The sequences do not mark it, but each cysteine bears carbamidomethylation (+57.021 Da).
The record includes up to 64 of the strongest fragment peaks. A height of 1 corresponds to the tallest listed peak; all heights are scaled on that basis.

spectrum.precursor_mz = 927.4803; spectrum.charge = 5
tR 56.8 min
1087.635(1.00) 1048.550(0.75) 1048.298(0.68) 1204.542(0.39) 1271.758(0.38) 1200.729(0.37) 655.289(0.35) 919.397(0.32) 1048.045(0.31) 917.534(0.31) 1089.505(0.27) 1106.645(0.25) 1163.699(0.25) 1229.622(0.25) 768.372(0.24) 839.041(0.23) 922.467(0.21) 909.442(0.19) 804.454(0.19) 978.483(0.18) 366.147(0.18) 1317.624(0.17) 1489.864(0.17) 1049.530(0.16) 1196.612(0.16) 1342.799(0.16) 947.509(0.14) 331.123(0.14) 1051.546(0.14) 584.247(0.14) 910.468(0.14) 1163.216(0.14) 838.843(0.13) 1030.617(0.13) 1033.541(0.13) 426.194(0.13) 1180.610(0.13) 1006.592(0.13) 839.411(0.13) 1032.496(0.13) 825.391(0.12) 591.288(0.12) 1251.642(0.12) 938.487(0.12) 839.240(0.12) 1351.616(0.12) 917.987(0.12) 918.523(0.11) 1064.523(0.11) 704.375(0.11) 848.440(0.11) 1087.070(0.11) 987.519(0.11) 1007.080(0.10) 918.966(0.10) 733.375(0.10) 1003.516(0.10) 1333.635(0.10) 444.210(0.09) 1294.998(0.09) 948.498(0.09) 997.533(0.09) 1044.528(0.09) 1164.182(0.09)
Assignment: QDSLPPLPVPSLQQTMDKYLLAIKPLVDEEDYEYTKDLVK isolated at M+1 (15%) / QDSLPPLPVPSLQ[Deamidated]QTMDKYLLAIKPLVDEEDYEYTKDLVK (10%) / QDSLPPLPVPSLQQ[Deamidated]TMDKYLLAIKPLVDEEDYEYTKDLVK (10%)
Observed mass: 4632.365 Da (M+1 peak)
Peak identities (best match): b3 (331.123), b4-H2O (426.194), b4 (444.210), b7-H2O (733.375), b8 (848.440), b9 (947.509), y16++ (978.483), y17-H2O++ (1033.541)

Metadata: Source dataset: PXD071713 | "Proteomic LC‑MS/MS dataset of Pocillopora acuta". In terms of species, the sample is from Pocillopora acuta. The digest was prepared with trypsin. The fragmentation method was HCD, and the measurements were made on Q Exactive HF.